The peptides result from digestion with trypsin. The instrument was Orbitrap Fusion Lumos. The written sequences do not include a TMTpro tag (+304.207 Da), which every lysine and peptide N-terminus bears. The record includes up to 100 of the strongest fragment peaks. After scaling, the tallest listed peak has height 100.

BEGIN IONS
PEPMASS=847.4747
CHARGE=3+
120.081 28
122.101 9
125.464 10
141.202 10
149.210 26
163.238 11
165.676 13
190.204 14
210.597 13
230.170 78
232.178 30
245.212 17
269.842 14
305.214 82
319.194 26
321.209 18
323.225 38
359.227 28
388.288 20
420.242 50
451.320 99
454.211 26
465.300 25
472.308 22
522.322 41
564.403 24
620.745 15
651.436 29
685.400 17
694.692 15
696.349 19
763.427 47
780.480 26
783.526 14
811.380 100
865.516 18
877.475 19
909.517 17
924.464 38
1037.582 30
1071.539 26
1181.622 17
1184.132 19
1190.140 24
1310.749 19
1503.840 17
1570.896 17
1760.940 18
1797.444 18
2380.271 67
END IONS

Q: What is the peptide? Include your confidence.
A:
1. DFEDLFKQEESLK [near certain]

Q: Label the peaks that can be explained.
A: 120.081 imm F; 305.214 tag ion; 420.242 b1+; 451.320 y1+; 564.403 y2+; 651.436 y3+; 696.349 b3+; 780.480 y4+; 811.380 b4+; 865.516 y9++; 909.517 y5+; 924.464 b5+; 1037.582 y6+; 1071.539 b6+; 1503.840 b7+; 1760.940 b9+